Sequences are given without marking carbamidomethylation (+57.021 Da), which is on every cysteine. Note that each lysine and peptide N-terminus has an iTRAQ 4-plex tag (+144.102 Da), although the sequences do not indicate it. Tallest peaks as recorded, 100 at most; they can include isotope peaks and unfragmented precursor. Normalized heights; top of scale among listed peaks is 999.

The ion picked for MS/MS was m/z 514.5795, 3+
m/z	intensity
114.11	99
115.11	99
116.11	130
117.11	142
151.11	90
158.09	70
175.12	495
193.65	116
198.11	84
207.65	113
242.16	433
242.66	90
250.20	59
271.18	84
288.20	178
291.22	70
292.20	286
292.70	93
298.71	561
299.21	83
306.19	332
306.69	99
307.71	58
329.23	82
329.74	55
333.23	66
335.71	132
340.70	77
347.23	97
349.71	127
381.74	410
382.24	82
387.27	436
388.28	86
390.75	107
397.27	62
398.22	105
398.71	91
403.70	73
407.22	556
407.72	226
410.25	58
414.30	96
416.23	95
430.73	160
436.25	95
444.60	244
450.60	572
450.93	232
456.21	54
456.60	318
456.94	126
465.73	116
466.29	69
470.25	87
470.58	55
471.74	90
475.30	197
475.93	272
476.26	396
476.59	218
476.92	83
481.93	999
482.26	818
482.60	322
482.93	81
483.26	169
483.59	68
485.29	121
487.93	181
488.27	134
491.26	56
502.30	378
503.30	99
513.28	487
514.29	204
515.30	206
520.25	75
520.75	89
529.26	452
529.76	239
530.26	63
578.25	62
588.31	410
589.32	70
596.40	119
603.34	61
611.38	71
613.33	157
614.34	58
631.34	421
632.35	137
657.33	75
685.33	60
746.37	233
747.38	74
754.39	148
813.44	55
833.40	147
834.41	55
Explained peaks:
175.12	y1 +R
407.72	y7(2+)
456.60	y8(2+) +P
631.34	b4
466.29	b3-H2O
613.33	y10(2+) or b4-H2O
481.93	precursor-H3PO4(3+)
632.35	b4 M+1
Sequences that fit:
#1 DGS[Phospho]FPSEPGLRR (confidence 0.75)

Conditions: This sample is of Homo sapiens origin. Proteins were subjected to digestion with trypsin. Measurements were performed with LTQ Orbitrap Velos as the instrument. Fragment m/z values are accurate only to about 0.5.